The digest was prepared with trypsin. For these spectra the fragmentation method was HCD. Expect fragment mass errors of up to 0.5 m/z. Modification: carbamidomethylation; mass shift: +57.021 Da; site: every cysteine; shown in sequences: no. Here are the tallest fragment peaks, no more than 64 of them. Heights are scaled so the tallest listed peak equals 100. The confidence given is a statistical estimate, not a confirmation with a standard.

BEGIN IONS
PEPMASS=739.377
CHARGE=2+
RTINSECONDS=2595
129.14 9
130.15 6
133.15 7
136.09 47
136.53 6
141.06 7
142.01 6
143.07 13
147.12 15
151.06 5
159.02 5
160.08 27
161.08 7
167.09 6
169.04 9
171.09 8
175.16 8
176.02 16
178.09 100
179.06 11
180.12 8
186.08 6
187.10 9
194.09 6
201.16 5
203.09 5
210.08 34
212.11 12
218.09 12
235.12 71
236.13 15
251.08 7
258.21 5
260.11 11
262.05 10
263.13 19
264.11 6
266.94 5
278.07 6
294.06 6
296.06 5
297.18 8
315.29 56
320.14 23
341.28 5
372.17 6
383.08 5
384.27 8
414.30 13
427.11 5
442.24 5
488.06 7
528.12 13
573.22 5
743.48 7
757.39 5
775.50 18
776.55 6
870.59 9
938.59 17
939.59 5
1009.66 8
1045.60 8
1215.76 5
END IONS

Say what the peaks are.
129.14 is y1-H2O, 147.12 is y1, 201.16 is y2-NH3, 218.09 is y2, 235.12 is a2, 263.13 is b2, 297.18 is y3-H2O, 315.29 is y3, 320.14 is b3, 414.30 is y4, 573.22 is b6-H2O, 1045.60 is y10, 1215.76 is y12

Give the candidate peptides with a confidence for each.
YVGLSANQCAVPAK - high

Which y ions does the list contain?
y1, y2, y3, y4, y10 and y12.

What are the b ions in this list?
b2 and b3.

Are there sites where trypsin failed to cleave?
None present.

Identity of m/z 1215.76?
Peak at m/z 1215.76, assigned y12: the last 12 residues (GLSANQCAVPAK), charge 1+.